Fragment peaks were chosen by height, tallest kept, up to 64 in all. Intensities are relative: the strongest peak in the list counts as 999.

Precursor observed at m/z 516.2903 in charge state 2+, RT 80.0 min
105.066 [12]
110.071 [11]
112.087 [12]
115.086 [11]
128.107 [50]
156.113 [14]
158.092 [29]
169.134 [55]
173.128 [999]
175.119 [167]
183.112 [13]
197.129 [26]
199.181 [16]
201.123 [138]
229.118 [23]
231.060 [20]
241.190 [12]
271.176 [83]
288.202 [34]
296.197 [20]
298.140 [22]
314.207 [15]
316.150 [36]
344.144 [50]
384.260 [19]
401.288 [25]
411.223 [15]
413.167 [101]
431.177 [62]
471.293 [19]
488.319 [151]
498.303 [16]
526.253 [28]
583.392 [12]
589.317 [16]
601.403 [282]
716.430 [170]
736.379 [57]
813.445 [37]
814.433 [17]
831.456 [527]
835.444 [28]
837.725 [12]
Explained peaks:
- y1 +R, 175.119
- y2 +I, 288.202
- y3 +L, 401.288
- y4 +S, 488.319
- y5 +I, 601.403
- y6 +D, 716.430
- y7 +D, 831.456
- b2 +SI, 201.123
- b3 +D, 316.150
- b4 +D, 431.177
- y1-NH3, 158.092
- y2-NH3, 271.176
- y3-NH3, 384.260
- y4-NH3, 471.293
- y5-H2O, 583.392
- y7-H2O, 813.445
- y7-NH3, 814.433
- b2-H2O, 183.112
- b3-H2O, 298.140
- b4-H2O, 413.167
- b5-H2O, 526.253
- a2, 173.128
- int(ID), 229.118
- int(DD), 231.060
- int(ISL-H2O), 296.197
- int(ISL), 314.207
- int(IDD), 344.144
- imm R-NH3, 112.087
Interpretation: SIDDISLIR (confidence 99%)
Modifications: none; Monoisotopic mass: 1030.5659 Da; Mass error: +0.2 ppm; Share of listed intensity explained: 90%; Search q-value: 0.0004; Precursor neutral mass: 1030.566 Da

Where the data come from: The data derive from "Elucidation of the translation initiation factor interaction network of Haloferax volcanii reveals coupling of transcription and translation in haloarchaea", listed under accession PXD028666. Material from Haloferax volcanii was analysed. Sample details: material: cytoplasmic extract, nickel affinity eluate; extract: His6-tag co-affinity isolation, tryptic digest. Protease used: trypsin. MS instrument: LTQ Orbitrap Velos | fragmentation: HCD.